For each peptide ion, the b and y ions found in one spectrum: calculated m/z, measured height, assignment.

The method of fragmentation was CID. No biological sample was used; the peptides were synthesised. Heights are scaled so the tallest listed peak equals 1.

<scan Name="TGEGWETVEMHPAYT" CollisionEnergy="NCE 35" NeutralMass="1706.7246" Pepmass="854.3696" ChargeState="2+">
<mzs>283.129 288.119 345.140 354.166 424.684 451.219 474.218 531.220 588.278 589.263 629.264 660.262 682.303 710.814 713.309 719.318 761.310 775.335 794.840 803.846 860.378 947.429 989.421 1048.477 1120.462 1177.519 1257.521 1363.599 1420.620 1425.610</mzs>
<intensities>0.030 0.030 0.040 0.020 0.020 0.270 0.020 0.140 0.180 0.050 0.020 0.150 0.020 0.020 0.220 0.280 0.160 0.800 1.000 0.060 0.040 0.310 0.110 0.570 0.110 0.550 0.400 0.080 0.170 0.080</intensities>
<annotation>"y2" "b3" "b4" "y3" "y7++" "y4" "y8++" "b5" "y5" "y10++" "b11++" "b6" "y11++" "y12++" "b13++" "y6" "b7" "y13++" "b14++" "y14++" "b8" "y8" "b9" "y9" "b10" "y10" "b11" "y11" "y12" "b13"</annotation>
</scan>

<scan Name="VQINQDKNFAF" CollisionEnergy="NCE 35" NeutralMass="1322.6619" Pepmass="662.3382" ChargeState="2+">
<mzs>228.134 237.123 341.218 384.192 455.261 470.746 498.235 544.280 548.775 579.799 583.320 612.804 626.330 698.347 741.357 826.442 869.415 940.485 983.458 1087.553 1096.542 1158.590</mzs>
<intensities>0.150 0.160 0.100 0.030 0.050 0.030 0.020 0.490 0.070 1.000 0.090 0.030 0.050 0.100 0.080 0.060 0.040 0.090 0.170 0.330 0.210 0.090</intensities>
<annotation>"b2" "y2" "b3" "y3" "b4" "b8++" "y4" "b9++" "y9++" "b10++" "b5" "y10++" "y5" "b6" "y6" "b7" "y7" "b8" "y8" "b9" "y9" "b10"</annotation>
</scan>

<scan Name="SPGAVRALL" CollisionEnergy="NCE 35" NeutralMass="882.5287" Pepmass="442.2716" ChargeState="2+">
<mzs>132.102 185.092 242.114 245.186 284.664 286.200 313.151 316.223 320.182 350.229 376.724 398.756 412.219 472.324 568.320 571.393 639.357 642.430 699.451 752.441 796.504</mzs>
<intensities>0.040 0.210 0.120 0.040 0.110 0.020 0.240 0.010 0.070 0.060 0.940 1.000 0.110 0.220 0.170 0.630 0.110 0.150 0.750 0.240 0.020</intensities>
<annotation>"y1" "b2" "b3" "y2" "b6++" "y5++" "b4" "y3" "b7++" "y7++" "b8++" "y8++" "b5" "y4" "b6" "y5" "b7" "y6" "y7" "b8" "y8"</annotation>
</scan>